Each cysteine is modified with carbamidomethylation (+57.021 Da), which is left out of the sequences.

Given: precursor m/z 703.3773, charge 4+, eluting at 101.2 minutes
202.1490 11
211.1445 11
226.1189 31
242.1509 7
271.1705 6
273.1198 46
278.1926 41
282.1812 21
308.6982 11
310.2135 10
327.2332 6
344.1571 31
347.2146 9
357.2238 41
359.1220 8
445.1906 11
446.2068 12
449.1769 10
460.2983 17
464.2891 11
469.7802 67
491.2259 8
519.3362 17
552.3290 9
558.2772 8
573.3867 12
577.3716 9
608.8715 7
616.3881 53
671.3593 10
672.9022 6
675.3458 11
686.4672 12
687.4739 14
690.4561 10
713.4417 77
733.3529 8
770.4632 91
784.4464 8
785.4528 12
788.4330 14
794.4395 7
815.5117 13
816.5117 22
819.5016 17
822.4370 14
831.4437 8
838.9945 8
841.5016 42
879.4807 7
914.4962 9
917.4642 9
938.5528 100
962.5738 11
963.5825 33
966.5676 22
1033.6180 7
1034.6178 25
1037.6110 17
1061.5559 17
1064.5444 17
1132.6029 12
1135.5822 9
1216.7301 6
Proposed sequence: S[Phospho]K[Label:2H(4)]S[Phospho]PPK[Label:2H(4)]VPIVIQDDSLPAGPPPQIR[Label:13C(6)]
Est. probability: 0.99
Elemental formula: C113[13C]6H192[2H]8N32O41P2 | Error: +2.6 ppm | Backbone bonds with an ion: 7 of 24 | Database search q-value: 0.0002 | Source protein: SUZ RNA-binding domain-containing (SZRD1, Q7Z422) | Protein positions: 37-61 | Measured neutral mass: 2809.480 Da
Peak annotations:
202.1490  b2-H3PO4+
211.1445  internal PI
226.1189  internal PQ
242.1509  internal IQ
282.1812  internal LPA
308.6982  y5++
310.2135  internal VPI
327.2332  internal PPK[Label:2H(4)]
357.2238  y6++
359.1220  internal QDD
469.7802  y9++
519.3362  y4+
552.3290  b10-H3PO4++
558.2772  b14+++
608.8715  b11-H3PO4++
616.3881  y5+
672.9022  b12-H3PO4++
713.4417  y6+
770.4632  y7+
794.4395  b7-H3PO4+
831.4437  b15-H3PO4++
841.5016  y8+
938.5528  y9+
1034.6178  y10-NH3+
1216.7301  b11-H3PO4+

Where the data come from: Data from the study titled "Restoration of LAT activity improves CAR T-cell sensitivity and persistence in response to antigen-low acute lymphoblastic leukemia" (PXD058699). The sample was sourced from Homo sapiens. The protein sample was treated with trypsin for digestion. The measurements used Q Exactive HF-X as the mass spectrometer and HCD for fragmentation.